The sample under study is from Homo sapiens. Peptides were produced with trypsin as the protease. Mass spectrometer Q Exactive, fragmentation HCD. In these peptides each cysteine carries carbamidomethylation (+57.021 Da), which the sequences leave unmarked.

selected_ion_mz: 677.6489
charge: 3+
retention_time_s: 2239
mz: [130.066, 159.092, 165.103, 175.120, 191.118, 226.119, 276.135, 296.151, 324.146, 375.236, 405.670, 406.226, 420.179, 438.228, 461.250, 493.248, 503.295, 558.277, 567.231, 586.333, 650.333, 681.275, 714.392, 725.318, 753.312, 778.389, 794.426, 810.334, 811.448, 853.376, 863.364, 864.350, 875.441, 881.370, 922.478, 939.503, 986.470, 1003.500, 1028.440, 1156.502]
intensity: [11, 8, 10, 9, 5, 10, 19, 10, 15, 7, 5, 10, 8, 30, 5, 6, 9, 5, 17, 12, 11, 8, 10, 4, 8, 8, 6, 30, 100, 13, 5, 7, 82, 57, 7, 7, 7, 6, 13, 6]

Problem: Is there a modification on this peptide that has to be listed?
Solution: Yes, namely oxidation on M12.

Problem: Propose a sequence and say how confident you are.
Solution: HWNEWGAFQPQM[Oxidation]QSLR (0.99)

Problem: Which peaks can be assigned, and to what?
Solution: 159.092 Imm-W, 175.120 y1, 226.119 int QP, 276.135 int FQ, 296.151 a2, 324.146 b2, 375.236 y3, 405.670 b6++, 406.226 y7-CH4SO++, 420.179 b3-H2O, 438.228 y7++, 493.248 y8-H2O++, 503.295 y4, 567.231 b4, 586.333 y5-CH4SO, 650.333 y5, 714.392 y6-CH4SO, 725.318 a5, 753.312 b5, 778.389 y6, 810.334 b6, 811.448 y7-CH4SO, 853.376 a7, 863.364 b7-H2O, 864.350 b7-NH3, 875.441 y7, 881.370 b7, 939.503 y8-CH4SO, 986.470 y8-NH3, 1003.500 y8, 1028.440 b8, 1156.502 b9